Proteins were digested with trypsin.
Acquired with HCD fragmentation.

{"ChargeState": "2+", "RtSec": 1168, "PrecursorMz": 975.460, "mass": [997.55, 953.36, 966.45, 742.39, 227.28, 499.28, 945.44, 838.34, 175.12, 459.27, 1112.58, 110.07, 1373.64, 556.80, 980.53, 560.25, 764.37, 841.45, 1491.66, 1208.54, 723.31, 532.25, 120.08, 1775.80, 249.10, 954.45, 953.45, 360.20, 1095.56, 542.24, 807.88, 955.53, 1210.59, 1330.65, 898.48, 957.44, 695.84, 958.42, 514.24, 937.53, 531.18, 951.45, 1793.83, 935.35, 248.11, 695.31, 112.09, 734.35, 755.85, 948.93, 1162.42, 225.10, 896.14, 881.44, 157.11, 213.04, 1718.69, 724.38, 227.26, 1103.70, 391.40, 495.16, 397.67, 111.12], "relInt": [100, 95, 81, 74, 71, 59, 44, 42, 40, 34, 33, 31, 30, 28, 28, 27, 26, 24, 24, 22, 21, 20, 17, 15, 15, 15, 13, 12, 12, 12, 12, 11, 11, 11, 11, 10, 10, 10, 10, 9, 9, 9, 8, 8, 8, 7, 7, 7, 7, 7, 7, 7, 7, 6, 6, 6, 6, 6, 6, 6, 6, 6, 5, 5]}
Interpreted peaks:
997.55  y9
953.36  b8
966.45  precursor-H2O 2+
742.39  y7
499.28  y9 2+
838.34  b7
175.12  y1
459.27  y4
1112.58  y10
110.07  H immonium
1373.64  y12-NH3
556.80  y10 2+
980.53  y9-NH3
560.25  b5
764.37  y13 2+
1491.66  b13
1208.54  b10
723.31  b6
532.25  a5
120.08  F immonium
1775.80  b16
360.20  y3
1095.56  y10-NH3
542.24  b5-H2O
807.88  y14 2+
1210.59  y11-NH3
898.48  y8
695.84  y12 2+
531.18  internal HYDD
935.35  b8-H2O
695.31  a6
112.09  R-NH3 immonium
755.85  y13-NH3 2+
225.10  internal SH
157.11  y1-H2O
724.38  y7-H2O
Interpretation: STFSHYDDVRPGEVGQR, probability 0.99
PTMs: none | Elemental formula: C83H124N26O29 | Theoretical neutral mass: 1948.9028 Da | Bonds covered: 11 of 16 | Termini: one end was not made by the enzyme